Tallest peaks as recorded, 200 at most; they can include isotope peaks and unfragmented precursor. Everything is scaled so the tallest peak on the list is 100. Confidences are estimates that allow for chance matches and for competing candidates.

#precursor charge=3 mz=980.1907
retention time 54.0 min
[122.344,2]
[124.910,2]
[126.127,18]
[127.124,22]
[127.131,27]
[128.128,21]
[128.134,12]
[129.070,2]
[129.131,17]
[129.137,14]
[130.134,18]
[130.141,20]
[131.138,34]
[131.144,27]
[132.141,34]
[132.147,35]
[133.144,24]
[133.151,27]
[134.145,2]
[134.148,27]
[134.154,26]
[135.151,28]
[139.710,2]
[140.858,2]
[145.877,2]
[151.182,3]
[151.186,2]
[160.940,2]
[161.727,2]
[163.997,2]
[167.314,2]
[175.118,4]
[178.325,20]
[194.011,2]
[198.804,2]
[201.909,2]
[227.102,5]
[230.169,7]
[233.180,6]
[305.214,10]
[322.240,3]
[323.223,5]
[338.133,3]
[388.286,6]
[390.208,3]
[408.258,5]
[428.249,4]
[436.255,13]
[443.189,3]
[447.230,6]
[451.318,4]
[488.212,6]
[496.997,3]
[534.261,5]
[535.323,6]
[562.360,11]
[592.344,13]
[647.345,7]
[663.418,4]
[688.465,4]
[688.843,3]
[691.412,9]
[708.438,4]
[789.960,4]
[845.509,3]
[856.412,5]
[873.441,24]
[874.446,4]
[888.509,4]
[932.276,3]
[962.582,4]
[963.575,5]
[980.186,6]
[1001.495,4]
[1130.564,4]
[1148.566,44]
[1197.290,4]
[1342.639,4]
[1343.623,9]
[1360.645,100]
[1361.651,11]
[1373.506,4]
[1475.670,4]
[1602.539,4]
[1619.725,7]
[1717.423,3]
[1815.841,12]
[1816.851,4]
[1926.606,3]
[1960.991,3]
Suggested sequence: [TMTpro]-MVGVK[TMTpro]PVGSDPDFQPELSGAGSR
Chance of being right: 99%
PTMs: a TMTpro tag on the N-terminus and a TMTpro tag on K5
Molecular formula: C116[13C]14H210N30[15N]4O40S
Matched intensity: 85%
Protein match: Thioredoxin-like protein 1 (TXNL1, O43396)
Location: 1-23
Protein's organism: Homo sapiens
Peaks accounted for: y1 (175.118), y4 (390.208), y5 (447.230), y6 (534.261), y7 (647.345), y9 (873.441), y10 (1001.495), y11 (1148.566), y13 (1360.645), y14 (1475.670), y16 (1619.725), y18 (1815.841), b1 (436.255), b2 (535.323), b3 (592.344), b4 (691.412), b5++ (562.360), b10++ (789.960), y9-NH3 (856.412), y11-H2O (1130.564), y13-H2O (1342.639), y13-NH3 (1343.623), a1 (408.258), a4 (663.418), precursor+++ (980.186), int. PE (227.102), int. PDFQ (488.212), int. VGVK[TMTpro] (688.465), tag ion (305.214), reporter ion (126.127), reporter ion (127.124), reporter ion (127.131), reporter ion (128.128), reporter ion (128.134), reporter ion (129.131), reporter ion (129.137), reporter ion (130.134), reporter ion (130.141), reporter ion (131.138), reporter ion (131.144), reporter ion (132.141), reporter ion (132.147), reporter ion (133.144), reporter ion (133.151), reporter ion (134.145), reporter ion (134.148), reporter ion (134.154), reporter ion (135.151), y9 iso1 (874.446), y13 iso1 (1361.651), y18 iso1 (1816.851)

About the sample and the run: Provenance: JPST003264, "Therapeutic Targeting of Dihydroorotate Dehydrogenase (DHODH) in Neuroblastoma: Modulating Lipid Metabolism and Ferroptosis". The sample was prepared from Homo sapiens. The sample: strain: SK-N-BE(2)C; material: cells; medium: DMEM with 10% fetal bovine serum; mixed conditions: Regorafenib vs DMSO vehicle, DHODH shRNA knockdown vs LacZ control; fraction: fraction 7. Digestion enzyme: trypsin. Fragmentation: HCD; instrument: Orbitrap Fusion Lumos.